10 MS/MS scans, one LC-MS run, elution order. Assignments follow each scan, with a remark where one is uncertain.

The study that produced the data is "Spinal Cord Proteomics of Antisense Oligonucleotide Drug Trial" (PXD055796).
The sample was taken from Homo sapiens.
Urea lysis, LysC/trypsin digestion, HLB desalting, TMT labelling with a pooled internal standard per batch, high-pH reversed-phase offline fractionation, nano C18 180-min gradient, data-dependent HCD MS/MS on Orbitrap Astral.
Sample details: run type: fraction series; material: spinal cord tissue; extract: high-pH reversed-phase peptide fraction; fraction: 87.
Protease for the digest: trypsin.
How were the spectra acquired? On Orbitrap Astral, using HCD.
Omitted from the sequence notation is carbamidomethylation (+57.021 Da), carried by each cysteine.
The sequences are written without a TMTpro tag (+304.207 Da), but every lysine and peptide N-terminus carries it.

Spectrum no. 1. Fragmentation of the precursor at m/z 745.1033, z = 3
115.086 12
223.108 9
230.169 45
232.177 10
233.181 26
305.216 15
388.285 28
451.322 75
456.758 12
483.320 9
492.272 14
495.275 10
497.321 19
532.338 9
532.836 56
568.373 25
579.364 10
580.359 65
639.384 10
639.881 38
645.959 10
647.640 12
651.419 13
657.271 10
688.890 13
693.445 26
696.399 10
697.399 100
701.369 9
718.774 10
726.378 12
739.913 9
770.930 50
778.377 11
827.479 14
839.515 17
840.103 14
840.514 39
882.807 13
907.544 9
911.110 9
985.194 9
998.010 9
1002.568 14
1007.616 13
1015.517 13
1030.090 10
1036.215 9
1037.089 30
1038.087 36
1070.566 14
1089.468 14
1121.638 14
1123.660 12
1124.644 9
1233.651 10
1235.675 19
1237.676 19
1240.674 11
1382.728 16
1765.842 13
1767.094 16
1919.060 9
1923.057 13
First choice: KAGQAVDDFIEK [0.99]
Calculated mass: 2232.2936 Da
Bonds covered: 8 of 11
Cleavage: one end was not made by the enzyme
Residues whose order the peaks leave open: K1-Q4
Interpreted peaks:
451.322: y1
580.359: y2
693.445: y3
840.514: y4
1070.566: y6
1240.674: y8
497.321: b4++
532.836: b5++
639.881: b7++
697.399: b8++
770.930: b9++
827.479: b10++
688.890: b8-NH3++
305.216: cleaved tag

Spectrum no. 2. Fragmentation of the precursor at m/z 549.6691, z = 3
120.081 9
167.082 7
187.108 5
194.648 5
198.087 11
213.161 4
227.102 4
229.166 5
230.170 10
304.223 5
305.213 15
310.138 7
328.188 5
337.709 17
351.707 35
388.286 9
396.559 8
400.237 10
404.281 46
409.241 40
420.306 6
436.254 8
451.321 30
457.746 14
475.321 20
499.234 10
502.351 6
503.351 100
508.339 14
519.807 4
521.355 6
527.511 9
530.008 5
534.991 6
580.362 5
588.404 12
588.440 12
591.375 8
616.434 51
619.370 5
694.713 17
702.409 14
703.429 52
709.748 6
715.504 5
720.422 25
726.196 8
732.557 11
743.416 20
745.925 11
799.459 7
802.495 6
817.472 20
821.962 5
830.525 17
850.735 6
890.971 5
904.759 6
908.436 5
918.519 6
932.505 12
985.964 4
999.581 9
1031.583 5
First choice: VVIVDPET[-18.0106]GK [0.75] or VVIVDPE[-18.0106]TGK [0.10]
The fragments leave the site open.
Interpreted peaks (best match):
451.321: y1
508.339: y2
591.375: y3
720.422: y4
817.472: y5
409.241: y5++
932.505: y6
1031.583: y7
404.281: b1
503.351: b2
616.434: b3
715.504: b4
830.525: b5
702.409: y4-H2O
351.707: y4-H2O++
799.459: y5-H2O
400.237: y5-H2O++
457.746: y6-H2O++
588.440: a3
213.161: internal VI
227.102: internal PE
310.138: internal PET[-18.0106]
328.188: internal IVD
305.213: cleaved tag

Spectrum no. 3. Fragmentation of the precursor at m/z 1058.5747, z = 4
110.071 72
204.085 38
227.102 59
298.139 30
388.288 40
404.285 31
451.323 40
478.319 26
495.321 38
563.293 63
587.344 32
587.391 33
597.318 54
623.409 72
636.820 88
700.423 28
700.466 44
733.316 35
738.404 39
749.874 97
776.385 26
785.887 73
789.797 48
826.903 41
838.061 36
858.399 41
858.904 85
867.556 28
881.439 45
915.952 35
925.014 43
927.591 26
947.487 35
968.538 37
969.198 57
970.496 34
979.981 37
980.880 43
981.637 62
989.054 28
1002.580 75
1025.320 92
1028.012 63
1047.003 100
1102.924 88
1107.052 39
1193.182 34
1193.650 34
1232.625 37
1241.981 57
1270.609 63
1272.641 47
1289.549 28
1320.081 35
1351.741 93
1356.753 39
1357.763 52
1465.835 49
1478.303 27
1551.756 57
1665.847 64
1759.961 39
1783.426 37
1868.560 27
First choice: VHVSEEGTEPEAM[+15.9949]LQVLGPKPALPAGTEDTAK via the M+1 peak [0.85] or something unlisted [0.15]
Calculated mass: 4229.2711 Da
Bonds covered: 9 of 31
Residues whose order the peaks leave open: H2-E9, P10-E11, A12-M13, L14-G18, P19-L23, P24-G26, T27-D29, T30-A31
Interpreted peaks:
451.323: y1
623.409: y3
968.538: y6
1193.650: y9
597.318: y9++
1002.580: y14++
404.285: b1
1272.641: b9
636.820: b9++
749.874: b11++
858.904: b13++
1357.763: y21-H2O++
563.293: b8-H2O++
1551.756: b12-H2O
776.385: b12-H2O++
298.139: internal PEA
110.071: immonium H

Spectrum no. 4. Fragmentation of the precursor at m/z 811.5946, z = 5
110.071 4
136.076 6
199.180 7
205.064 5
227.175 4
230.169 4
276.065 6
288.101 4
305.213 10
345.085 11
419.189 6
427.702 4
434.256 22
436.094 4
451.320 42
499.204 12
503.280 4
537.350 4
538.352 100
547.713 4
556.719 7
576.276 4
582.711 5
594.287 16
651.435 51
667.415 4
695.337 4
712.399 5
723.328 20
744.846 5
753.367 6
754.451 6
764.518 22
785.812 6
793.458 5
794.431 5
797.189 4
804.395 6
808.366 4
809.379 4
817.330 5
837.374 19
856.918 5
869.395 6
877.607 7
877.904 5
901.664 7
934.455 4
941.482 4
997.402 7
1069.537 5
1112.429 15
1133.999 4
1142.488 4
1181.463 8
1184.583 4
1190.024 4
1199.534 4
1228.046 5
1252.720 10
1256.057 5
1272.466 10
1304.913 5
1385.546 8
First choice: ECENCDCLQGFQLTHSLGGGTGSGM[+15.9949]GTLLISK via the M+2 peak [0.90]
Calculated mass: 4050.9405 Da
Bonds covered: 15 of 31
Residues whose order the peaks leave open: Q9-S16, L17-G19, G20-T27
Interpreted peaks:
451.320: y1
538.352: y2
651.435: y3
764.518: y4
877.607: y5
434.256: b1
594.287: b2
723.328: b3
837.374: b4
997.402: b5
1112.429: b6
1272.466: b7
1385.546: b8
1142.488: b16++
1256.057: b19++
576.276: b2-H2O
1190.024: b17-H2O++
695.337: a3
809.379: a4
199.180: internal LL-CO
205.064: internal GM[+15.9949]
227.175: internal LL
276.065: internal CD
436.094: internal CDC
110.071: immonium H
305.213: cleaved tag

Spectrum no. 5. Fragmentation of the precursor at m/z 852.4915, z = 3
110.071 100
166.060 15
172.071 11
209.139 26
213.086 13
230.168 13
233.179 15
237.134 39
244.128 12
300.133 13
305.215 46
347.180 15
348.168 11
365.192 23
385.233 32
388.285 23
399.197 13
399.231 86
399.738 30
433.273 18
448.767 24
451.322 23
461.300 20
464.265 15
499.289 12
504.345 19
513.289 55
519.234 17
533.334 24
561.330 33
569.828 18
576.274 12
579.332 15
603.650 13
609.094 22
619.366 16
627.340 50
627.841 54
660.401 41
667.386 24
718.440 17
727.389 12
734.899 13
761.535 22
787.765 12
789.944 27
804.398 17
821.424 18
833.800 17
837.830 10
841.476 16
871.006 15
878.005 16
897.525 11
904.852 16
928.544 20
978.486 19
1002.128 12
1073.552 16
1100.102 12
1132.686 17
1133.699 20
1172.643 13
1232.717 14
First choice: QQVHVELDVAKPDLTAAL [0.99]
Calculated mass: 2554.4616 Da
Bonds covered: 10 of 17
Cleavage: one end was not made by the enzyme
Residues whose order the peaks leave open: V9-A10, P12-L18
Interpreted peaks:
1132.686: y8
433.273: b1
561.330: b2
660.401: b3
399.231: b4++
448.767: b5++
513.289: b6++
569.828: b7++
627.340: b8++
928.544: b11++
871.006: y14-H2O++
533.334: a2
244.128: internal TAA
365.192: internal QVH
718.440: internal DVAK
110.071: immonium H
305.215: cleaved tag
627.841: b8++ M+1
1133.699: y8 M+1

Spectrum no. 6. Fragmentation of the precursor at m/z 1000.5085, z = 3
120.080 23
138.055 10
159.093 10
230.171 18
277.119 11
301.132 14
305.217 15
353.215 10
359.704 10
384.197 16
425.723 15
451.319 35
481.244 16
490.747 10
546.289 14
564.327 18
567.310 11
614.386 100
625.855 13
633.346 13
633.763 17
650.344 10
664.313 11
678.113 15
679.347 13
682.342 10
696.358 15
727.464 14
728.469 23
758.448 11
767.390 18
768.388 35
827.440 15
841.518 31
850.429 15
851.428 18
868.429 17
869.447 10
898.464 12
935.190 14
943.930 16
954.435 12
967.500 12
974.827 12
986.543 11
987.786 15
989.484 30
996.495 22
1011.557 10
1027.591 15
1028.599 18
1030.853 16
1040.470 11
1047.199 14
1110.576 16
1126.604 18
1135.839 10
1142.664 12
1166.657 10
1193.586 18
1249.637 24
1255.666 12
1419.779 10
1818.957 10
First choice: FDEATQLRGGSFENN[+0.9840]WNIYK via the M+1 peak [0.55] or FDEATQLRGGSFEN[+0.9840]NWNIYK via the M+1 peak [0.30] or something unlisted [0.15]
Interpreted peaks (best match):
451.319: y1
614.386: y2
727.464: y3
841.518: y4
1027.591: y5
567.310: b2
696.358: b3
767.390: b4
868.429: b5
996.495: b6
633.346: b8++
850.429: b5-H2O
120.080: immonium F
159.093: immonium W
305.217: cleaved tag
728.469: y3 M+1
768.388: b4 M+1
851.428: b5-H2O M+1
1028.599: y5 M+1

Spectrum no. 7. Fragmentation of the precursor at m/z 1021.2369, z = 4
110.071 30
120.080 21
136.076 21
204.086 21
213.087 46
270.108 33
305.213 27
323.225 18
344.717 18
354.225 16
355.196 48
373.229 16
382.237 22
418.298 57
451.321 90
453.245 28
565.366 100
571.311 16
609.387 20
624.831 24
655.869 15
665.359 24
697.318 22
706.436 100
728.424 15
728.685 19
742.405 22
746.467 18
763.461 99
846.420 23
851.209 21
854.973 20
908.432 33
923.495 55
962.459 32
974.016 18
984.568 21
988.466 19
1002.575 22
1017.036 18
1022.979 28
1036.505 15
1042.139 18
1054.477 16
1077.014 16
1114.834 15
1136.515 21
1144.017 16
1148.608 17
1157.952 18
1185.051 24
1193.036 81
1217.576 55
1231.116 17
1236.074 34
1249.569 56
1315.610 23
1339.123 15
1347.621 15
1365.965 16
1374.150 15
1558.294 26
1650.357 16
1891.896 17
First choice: LFPNSLDQTDM[+15.9949]HGDSEYNIMFGPDICGPGTK via the M+1 peak [0.65] or LFP[+15.9949]NSLDQTDMHGDSEYNIMFGPDICGPGTK via the M+1 peak [0.25] or something unlisted [0.10]
The fragments leave the site open.
Interpreted peaks (best match):
451.321: y1
609.387: y3
706.436: y4
763.461: y5
382.237: y5++
923.495: y6
624.831: y9++
418.298: b1
565.366: b2
1891.896: b14
1054.477: b16++
1193.036: b18++
1249.569: b19++
344.717: y4-H2O++
373.229: y5-H2O++
453.245: y6-H2O++
1144.017: y18-H2O++
213.087: internal PD
270.108: internal GPD
110.071: immonium H
120.080: immonium F
136.076: immonium Y
305.213: cleaved tag

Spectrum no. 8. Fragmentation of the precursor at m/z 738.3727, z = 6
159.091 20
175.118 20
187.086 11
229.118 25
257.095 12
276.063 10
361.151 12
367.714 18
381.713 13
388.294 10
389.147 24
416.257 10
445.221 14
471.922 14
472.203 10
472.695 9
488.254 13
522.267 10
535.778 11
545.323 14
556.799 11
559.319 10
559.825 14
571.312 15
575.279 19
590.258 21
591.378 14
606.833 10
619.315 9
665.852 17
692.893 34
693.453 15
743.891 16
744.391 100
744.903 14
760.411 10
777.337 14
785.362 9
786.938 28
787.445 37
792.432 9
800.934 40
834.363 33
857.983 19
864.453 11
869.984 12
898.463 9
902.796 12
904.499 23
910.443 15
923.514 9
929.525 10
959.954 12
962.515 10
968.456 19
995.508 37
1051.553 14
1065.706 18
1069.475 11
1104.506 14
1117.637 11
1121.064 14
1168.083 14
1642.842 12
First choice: IMRPTDVPDTGLLCDLLWSDPDKDVQGWGENDR via the M+3 peak [0.90]
Calculated mass: 4421.1917 Da
Bonds covered: 8 of 32
Residues whose order the peaks leave open: I1-V7, P8-G11, L13-L16, W18-D20, P21-W28, G29-D32
Interpreted peaks:
175.118: y1
590.258: y5
910.443: y13++
1104.506: y16++
1117.637: b7
559.319: b7++
744.391: b11++
800.934: b12++
1051.553: b16++
472.203: y8-H2O++
472.695: y8-NH3++
792.432: b12-NH3++
389.147: internal LCD
760.411: internal DPDK
159.091: immonium W
559.825: b7++ M+1

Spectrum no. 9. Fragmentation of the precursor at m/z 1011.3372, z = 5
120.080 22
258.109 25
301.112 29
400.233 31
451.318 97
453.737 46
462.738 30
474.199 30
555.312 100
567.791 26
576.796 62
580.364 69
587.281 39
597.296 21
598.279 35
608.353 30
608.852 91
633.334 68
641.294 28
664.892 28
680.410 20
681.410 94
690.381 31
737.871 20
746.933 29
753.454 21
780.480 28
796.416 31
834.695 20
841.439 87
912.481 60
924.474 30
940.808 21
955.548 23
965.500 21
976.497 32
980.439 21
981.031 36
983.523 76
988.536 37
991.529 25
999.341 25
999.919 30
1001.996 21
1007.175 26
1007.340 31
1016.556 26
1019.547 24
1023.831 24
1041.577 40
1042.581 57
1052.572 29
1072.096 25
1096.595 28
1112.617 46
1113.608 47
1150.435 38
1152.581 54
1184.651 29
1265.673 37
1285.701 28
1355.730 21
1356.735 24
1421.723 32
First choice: SYPGSQLDILIDQGKDDQFLLDGQLLPDNFIAACTEK via the M+2 peak [0.90]
Calculated mass: 5049.6467 Da
Bonds covered: 13 of 36
Residues whose order the peaks leave open: S1-Y2, P3-S5, L7-D8, L10-K15, D16-F30
Interpreted peaks:
451.318: y1
580.364: y2
681.410: y3
841.439: y4
912.481: y5
983.523: y6
1096.595: y7
555.312: b2
796.416: b5
924.474: b6
1152.581: b8
1265.673: b9
1112.617: b15++
965.500: y6-H2O
1019.547: b7-H2O
1007.340: p-H2O^5
301.112: internal DQG
474.199: internal PDNF
587.281: internal PDNFI
598.279: internal PGSQLD
120.080: immonium F

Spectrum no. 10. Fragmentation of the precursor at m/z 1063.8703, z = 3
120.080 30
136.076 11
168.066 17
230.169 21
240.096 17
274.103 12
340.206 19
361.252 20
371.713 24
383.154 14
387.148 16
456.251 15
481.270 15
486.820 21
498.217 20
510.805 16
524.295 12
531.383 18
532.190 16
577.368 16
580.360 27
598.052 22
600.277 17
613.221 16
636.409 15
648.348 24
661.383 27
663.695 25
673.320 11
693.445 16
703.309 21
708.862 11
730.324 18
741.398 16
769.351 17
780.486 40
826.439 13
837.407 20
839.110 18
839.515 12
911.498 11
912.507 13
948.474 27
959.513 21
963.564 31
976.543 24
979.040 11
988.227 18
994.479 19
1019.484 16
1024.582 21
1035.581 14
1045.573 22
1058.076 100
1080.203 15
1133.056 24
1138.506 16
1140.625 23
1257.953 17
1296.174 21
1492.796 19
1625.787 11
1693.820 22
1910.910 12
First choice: LCYVALDFEQEMAMAASSSSLEK via the M+1 peak [0.65] or something unlisted [0.35]
Interpreted peaks:
580.360: y2
693.445: y3
780.486: y4
741.398: b3
911.498: b5
1024.582: b6
120.080: immonium F
136.076: immonium Y
912.507: b5 M+1